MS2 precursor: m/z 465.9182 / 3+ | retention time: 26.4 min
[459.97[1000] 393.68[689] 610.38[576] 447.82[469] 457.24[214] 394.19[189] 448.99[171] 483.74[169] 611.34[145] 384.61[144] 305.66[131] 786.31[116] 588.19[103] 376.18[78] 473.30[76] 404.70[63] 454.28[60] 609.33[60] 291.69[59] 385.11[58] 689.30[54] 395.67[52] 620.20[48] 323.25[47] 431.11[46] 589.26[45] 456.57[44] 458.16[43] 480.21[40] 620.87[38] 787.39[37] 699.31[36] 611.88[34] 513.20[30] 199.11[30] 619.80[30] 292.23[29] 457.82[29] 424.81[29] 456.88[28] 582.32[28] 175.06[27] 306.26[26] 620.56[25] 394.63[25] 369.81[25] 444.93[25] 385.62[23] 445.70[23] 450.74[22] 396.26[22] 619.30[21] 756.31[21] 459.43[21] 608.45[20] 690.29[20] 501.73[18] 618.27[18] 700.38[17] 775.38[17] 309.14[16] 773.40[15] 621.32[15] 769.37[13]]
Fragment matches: 175.06 is y1, 305.66 is b3++, 376.18 is b1, 384.61 is y8-H2O++, 393.68 is y8++, 404.70 is b5++, 473.30 is b2, 582.32 is a3, 588.19 is y6, 589.26 is y6 M+1, 610.38 is b3, 786.31 is y8, 787.39 is y8 M+1
Call: [+304.2071]-APHPTQGGGNR, probability 0.99
Modified residues: a TMTpro tag on the N-terminus
Formula: C52[13C]7H95N19[15N]2O18
Share of listed intensity explained: 36%
Protein's organism: Streptomyces formicae
Neutral mass: 1394.733 Da

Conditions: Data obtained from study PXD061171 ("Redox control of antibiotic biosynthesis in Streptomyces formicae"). Sample from Streptomyces formicae. Sample details: material: whole-cell biomass; medium: SFM agar; time: 5 days growth. The protein sample was treated with trypsin for digestion. Spectra were acquired by CID fragmentation; the instrument was Orbitrap Eclipse. Low-resolution MS/MS; allow 0.5 m/z on fragment masses.